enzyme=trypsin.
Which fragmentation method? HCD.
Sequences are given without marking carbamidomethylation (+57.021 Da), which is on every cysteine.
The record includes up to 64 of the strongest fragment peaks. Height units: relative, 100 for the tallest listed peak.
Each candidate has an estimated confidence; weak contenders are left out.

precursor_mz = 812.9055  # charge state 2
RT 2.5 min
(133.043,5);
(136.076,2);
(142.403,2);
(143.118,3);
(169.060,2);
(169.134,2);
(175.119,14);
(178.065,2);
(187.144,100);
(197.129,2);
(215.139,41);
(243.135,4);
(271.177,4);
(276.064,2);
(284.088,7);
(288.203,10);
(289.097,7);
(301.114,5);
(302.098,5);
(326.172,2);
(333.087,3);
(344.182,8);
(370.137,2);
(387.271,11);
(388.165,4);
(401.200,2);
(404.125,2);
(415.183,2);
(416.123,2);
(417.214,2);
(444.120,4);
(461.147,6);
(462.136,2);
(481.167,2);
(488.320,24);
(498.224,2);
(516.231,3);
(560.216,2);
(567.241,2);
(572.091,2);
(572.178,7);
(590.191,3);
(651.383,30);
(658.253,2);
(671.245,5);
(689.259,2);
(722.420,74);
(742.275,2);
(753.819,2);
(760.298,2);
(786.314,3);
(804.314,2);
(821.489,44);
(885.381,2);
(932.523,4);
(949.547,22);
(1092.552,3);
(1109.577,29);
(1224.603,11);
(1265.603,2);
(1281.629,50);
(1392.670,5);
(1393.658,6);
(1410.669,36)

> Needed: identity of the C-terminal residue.
Arginine, R.

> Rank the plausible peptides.
TLEGDCQVAYTVIR (0.99)

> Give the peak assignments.
175.119	y1
288.203	y2
387.271	y3
488.320	y4
651.383	y5
722.420	y6
821.489	y7
949.547	y8
1109.577	y9
1224.603	y10
1281.629	y11
1410.669	y12
215.139	b2
344.182	b3
401.200	b4
516.231	b5
804.314	b7
271.177	y2-17
932.523	y8-17
1092.552	y9-17
1392.670	y12-18
197.129	b2-18
326.172	b3-18
498.224	b5-18
658.253	b6-18
786.314	b7-18
885.381	b8-18
187.144	a2
243.135	int(LE)
276.064	int(DC)
284.088	int(EGD-18)
289.097	int(CQ)
302.098	int(EGD)
333.087	int(GDC)
388.165	int(CQV)
404.125	int(DCQ)
415.183	int(LEGD)
461.147	int(GDCQ)
133.043	immonium C(cam)
136.076	immonium Y

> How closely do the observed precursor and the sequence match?
Computed m/z 812.9036, giving +2.3 ppm error.

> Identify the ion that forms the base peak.
At m/z 187.144 the ion is a2, which denotes the first 2 residues (TL), charge 1+, minus CO.

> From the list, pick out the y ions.
y1, y2, y3, y4, y5, y6, y7, y8, y9, y10, y11 and y12.